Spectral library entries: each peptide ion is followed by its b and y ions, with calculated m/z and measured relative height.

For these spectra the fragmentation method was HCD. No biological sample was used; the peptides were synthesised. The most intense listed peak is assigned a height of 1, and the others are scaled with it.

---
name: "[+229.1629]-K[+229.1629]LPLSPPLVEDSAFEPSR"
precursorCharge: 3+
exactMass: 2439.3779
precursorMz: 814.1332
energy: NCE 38
mz: [175.119, 262.151, 294.218, 350.760, 359.204, 399.286, 455.828, 488.246, 499.344, 547.871, 587.428, 596.397, 635.315, 652.939, 673.833, 700.512, 702.473, 706.352, 722.359, 766.994, 793.384, 797.565, 824.508, 868.024, 908.411, 910.649, 997.681, 1037.453, 1136.522, 1249.606, 1304.871, 1346.659, 1443.711, 1530.743, 1740.880]
intensity: [0.16, 0.02, 0.23, 0.65, 0.55, 0.17, 0.66, 0.07, 1.00, 0.17, 0.46, 0.03, 0.10, 0.24, 0.06, 0.38, 0.09, 0.08, 0.36, 0.04, 0.55, 0.04, 0.06, 0.03, 0.20, 0.17, 0.27, 0.28, 0.28, 0.11, 0.01, 0.30, 0.15, 0.05, 0.02]
ann: ["y1", "y2", "b1(2+)", "b2(2+)", "y3", "b3(2+)", "b4(2+)", "y4", "b5(2+)", "b6(2+)", "b1", "b7(2+)", "y5", "b8(2+)", "y12(2+)", "b2", "b9(2+)", "y6", "y13(2+)", "b10(2+)", "y7", "b3", "b11(2+)", "b12(2+)", "y8", "b4", "b5", "y9", "y10", "y11", "b8", "y12", "y13", "y14", "y16"]

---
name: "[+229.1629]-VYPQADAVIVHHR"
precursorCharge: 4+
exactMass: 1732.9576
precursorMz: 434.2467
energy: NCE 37
mz: [175.119, 225.122, 274.656, 312.178, 329.239, 331.198, 380.732, 416.251, 449.237, 473.764, 492.302, 509.283, 548.305, 589.355, 661.389, 717.413, 760.458, 831.495, 946.522]
intensity: [0.20, 0.06, 0.04, 0.15, 0.61, 0.05, 0.03, 0.03, 0.27, 0.02, 1.00, 0.01, 0.33, 0.01, 0.33, 0.04, 0.08, 0.04, 0.03]
ann: ["y1", "y3(2+)", "y4(2+)", "y2", "b1", "y5(2+)", "y6(2+)", "y7(2+)", "y3", "y8(2+)", "b2", "y9(2+)", "y4", "b3", "y5", "b4", "y6", "y7", "y8"]

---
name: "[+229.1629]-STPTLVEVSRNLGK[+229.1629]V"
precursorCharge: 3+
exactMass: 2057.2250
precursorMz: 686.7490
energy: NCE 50
mz: [118.086, 317.202, 418.250, 475.344, 532.366, 616.350, 645.450, 729.434, 759.493, 828.503, 957.545, 1002.626, 1056.614, 1230.737]
intensity: [0.04, 1.00, 0.87, 0.14, 0.49, 0.90, 0.12, 0.66, 0.16, 0.23, 0.18, 0.07, 0.06, 0.07]
ann: ["y1", "b1", "b2", "y2", "y3", "b4", "y4", "b5", "y5", "b6", "b7", "y7", "b8", "y9"]

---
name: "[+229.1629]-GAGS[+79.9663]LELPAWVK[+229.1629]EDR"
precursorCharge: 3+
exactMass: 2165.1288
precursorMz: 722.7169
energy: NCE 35
mz: [175.119, 287.192, 290.146, 358.229, 415.250, 531.301, 615.346, 671.888, 736.409, 776.446, 792.951, 824.375, 875.515, 937.459, 996.516, 1061.594, 1229.684]
intensity: [1.00, 0.08, 0.39, 0.09, 0.15, 0.18, 0.94, 0.61, 0.10, 0.14, 0.16, 0.23, 0.13, 0.16, 0.16, 0.09, 0.35]
ann: ["y1", "b1", "y2", "b2", "b3", "y6(2+)", "y8(2+)", "y9(2+)", "y10(2+)", "y4", "y11(2+)", "b6", "y5", "b7", "b14(2+)", "y6", "y8"]

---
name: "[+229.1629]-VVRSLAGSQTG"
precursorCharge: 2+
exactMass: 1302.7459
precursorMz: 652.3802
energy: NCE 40
mz: [177.087, 329.239, 392.766, 428.307, 456.795, 500.311, 564.340, 584.408, 614.864, 671.440, 855.561, 876.453, 912.583, 975.522, 999.615]
intensity: [0.74, 0.78, 0.21, 0.48, 0.35, 0.64, 1.00, 0.13, 0.21, 0.10, 0.14, 0.15, 0.24, 0.42, 0.37]
ann: ["y2", "b1", "b5(2+)", "b2", "b7(2+)", "b8(2+)", "b9(2+)", "b3", "b10(2+)", "b4", "b6", "y9", "b7", "y10", "b8"]

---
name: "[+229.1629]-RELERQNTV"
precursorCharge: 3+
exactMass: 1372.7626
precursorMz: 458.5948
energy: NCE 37
mz: [118.086, 193.639, 219.134, 258.161, 314.703, 379.224, 457.274, 521.304, 578.325, 617.337, 859.463, 988.506]
intensity: [0.50, 0.45, 0.42, 0.42, 0.18, 0.66, 1.00, 0.50, 0.39, 0.29, 0.29, 0.11]
ann: ["y1", "b1(2+)", "y2", "b2(2+)", "b3(2+)", "b4(2+)", "b5(2+)", "b6(2+)", "b7(2+)", "y5", "y7", "y8"]

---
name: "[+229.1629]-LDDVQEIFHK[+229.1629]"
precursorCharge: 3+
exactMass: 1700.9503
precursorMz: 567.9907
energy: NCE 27
mz: [257.171, 330.705, 343.254, 376.276, 387.247, 451.768, 458.281, 513.335, 515.798, 565.332, 573.308, 622.845, 660.403, 663.848, 672.377, 680.359, 800.435, 902.530, 929.478, 1042.562, 1189.630]
intensity: [0.70, 0.57, 0.03, 0.60, 0.28, 0.07, 0.05, 1.00, 0.04, 0.28, 0.40, 0.08, 0.76, 0.18, 0.37, 0.03, 0.25, 0.04, 0.69, 0.30, 0.13]
ann: ["y2(2+)", "y3(2+)", "b1", "y1", "y4(2+)", "y5(2+)", "b2", "y2", "y6(2+)", "y7(2+)", "b3", "y8(2+)", "y3", "b9(2+)", "b4", "y9(2+)", "b5", "y5", "b6", "b7", "b8"]

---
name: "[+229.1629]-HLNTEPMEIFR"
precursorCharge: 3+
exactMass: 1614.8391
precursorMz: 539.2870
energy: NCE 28
mz: [175.119, 240.660, 297.682, 322.187, 348.206, 367.229, 396.707, 412.727, 435.271, 461.253, 480.313, 564.314, 594.356, 695.354, 792.407, 824.446, 921.450, 1022.498]
intensity: [0.02, 0.01, 0.34, 0.03, 0.25, 0.12, 0.50, 0.29, 0.06, 0.04, 0.12, 0.14, 0.12, 0.14, 1.00, 0.21, 0.05, 0.04]
ann: ["y1", "b2(2+)", "b3(2+)", "y2", "b4(2+)", "b1", "y6(2+)", "b5(2+)", "y3", "b6(2+)", "b2", "y4", "b3", "y5", "y6", "b5", "y7", "y8"]

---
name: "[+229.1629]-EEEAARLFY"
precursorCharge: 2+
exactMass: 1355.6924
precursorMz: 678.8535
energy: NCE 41
mz: [182.081, 329.150, 359.213, 458.240, 488.255, 514.782, 588.317, 598.335, 617.298, 669.372, 688.335, 740.409, 759.372, 869.452, 998.494]
intensity: [0.12, 0.13, 0.27, 0.39, 0.31, 0.06, 0.04, 0.07, 0.85, 0.05, 1.00, 0.24, 0.51, 0.23, 0.25]
ann: ["y1", "y2", "b1", "b6(2+)", "b2", "b7(2+)", "b8(2+)", "y4", "b3", "y5", "b4", "y6", "b5", "y7", "y8"]

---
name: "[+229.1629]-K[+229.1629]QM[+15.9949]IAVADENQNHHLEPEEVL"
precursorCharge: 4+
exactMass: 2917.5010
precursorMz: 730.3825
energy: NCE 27
mz: [132.102, 231.170, 523.825, 573.359, 586.308, 608.801, 652.012, 672.831, 697.698, 730.913, 735.393, 778.407, 853.772, 896.787, 929.809]
intensity: [0.04, 0.07, 0.01, 0.02, 0.04, 0.02, 0.01, 0.32, 0.06, 1.00, 0.08, 0.55, 0.11, 0.35, 0.04]
ann: ["y1", "y2", "b5(2+)", "b6(2+)", "y5", "y10(2+)", "b13(3+)", "y11(2+)", "b14(3+)", "b9(2+)", "b15(3+)", "b16(3+)", "b18(3+)", "b19(3+)", "b20(3+)"]

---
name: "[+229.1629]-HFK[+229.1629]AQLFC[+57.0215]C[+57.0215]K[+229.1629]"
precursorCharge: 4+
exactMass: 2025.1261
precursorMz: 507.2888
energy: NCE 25
mz: [268.657, 291.190, 314.869, 348.672, 357.555, 367.229, 376.276, 395.250, 422.206, 436.281, 444.273, 471.800, 478.748, 497.616, 535.829, 536.306, 550.960, 592.371, 665.905, 696.337, 745.921, 843.405, 956.490]
intensity: [0.09, 0.01, 0.03, 0.29, 0.59, 0.02, 0.29, 0.85, 0.12, 0.04, 0.27, 0.08, 0.02, 0.16, 0.60, 0.92, 0.01, 1.00, 0.60, 0.91, 0.10, 0.20, 0.03]
ann: ["y2(2+)", "b3(3+)", "b4(3+)", "y3(2+)", "b5(3+)", "b1", "y1", "b6(3+)", "y4(2+)", "b3(2+)", "b7(3+)", "b4(2+)", "y5(2+)", "b8(3+)", "b5(2+)", "y2", "b9(3+)", "b6(2+)", "b7(2+)", "y3", "b8(2+)", "y4", "y5"]

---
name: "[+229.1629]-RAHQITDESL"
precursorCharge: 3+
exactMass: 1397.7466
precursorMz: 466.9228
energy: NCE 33
mz: [110.071, 132.102, 219.134, 297.687, 361.717, 418.259, 468.782, 526.296, 590.817, 594.367, 634.333]
intensity: [0.01, 0.25, 0.14, 0.02, 0.10, 0.10, 0.09, 1.00, 0.58, 0.02, 0.22]
ann: ["immonium H", "y1", "y2", "b3(2+)", "b4(2+)", "b5(2+)", "b6(2+)", "b7(2+)", "b8(2+)", "b3", "b9(2+)"]

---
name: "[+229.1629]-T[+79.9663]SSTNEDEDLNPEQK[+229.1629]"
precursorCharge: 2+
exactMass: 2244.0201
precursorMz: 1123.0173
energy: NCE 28
mz: [376.276, 411.184, 498.216, 504.334, 585.248, 633.377, 686.296, 730.430, 800.339, 844.473, 929.381, 957.557, 1044.408, 1072.584, 1173.451, 1201.626, 1288.478, 1316.653, 1401.562, 1445.696, 1515.605, 1559.739, 1660.786, 1741.700, 1747.818, 1834.850]
intensity: [0.42, 0.44, 0.12, 0.37, 0.04, 0.05, 0.03, 1.00, 0.06, 0.31, 0.10, 0.57, 0.30, 0.18, 0.08, 0.39, 0.24, 0.13, 0.09, 0.06, 0.28, 0.06, 0.06, 0.04, 0.05, 0.18]
ann: ["y1", "b1", "b2", "y2", "b3", "y3", "b4", "y4", "b5", "y5", "b6", "y6", "b7", "y7", "b8", "y8", "b9", "y9", "b10", "y10", "b11", "y11", "y12", "b13", "y13", "y14"]

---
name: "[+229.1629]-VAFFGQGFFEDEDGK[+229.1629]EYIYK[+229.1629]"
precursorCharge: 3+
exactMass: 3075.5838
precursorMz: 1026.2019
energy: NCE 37
mz: [329.239, 376.276, 400.276, 539.339, 547.344, 651.397, 652.423, 679.908, 694.413, 737.421, 751.434, 801.943, 815.486, 859.456, 879.493, 923.977, 936.514, 944.529, 997.512, 1067.038, 1071.046, 1083.583, 1099.557, 1131.560, 1192.097, 1213.091, 1230.651, 1265.631, 1269.633, 1339.165, 1358.808, 1474.720, 1603.763, 1718.790]
intensity: [0.95, 0.58, 0.93, 0.63, 0.70, 0.07, 0.23, 1.00, 0.33, 0.10, 0.16, 0.27, 0.25, 0.10, 0.17, 0.03, 0.14, 0.12, 0.05, 0.04, 0.02, 0.10, 0.06, 0.06, 0.08, 0.05, 0.05, 0.03, 0.03, 0.02, 0.07, 0.05, 0.01, 0.02]
ann: ["b1", "y1", "b2", "y2", "b3", "y6(2+)", "y3", "y7(2+)", "b4", "y8(2+)", "b5", "y9(2+)", "y4", "y10(2+)", "b6", "y11(2+)", "b7", "y5", "y12(2+)", "b15(2+)", "y13(2+)", "b8", "y14(2+)", "b16(2+)", "y16(2+)", "b17(2+)", "b9", "y17(2+)", "b18(2+)", "y18(2+)", "y7", "b11", "b12", "b13"]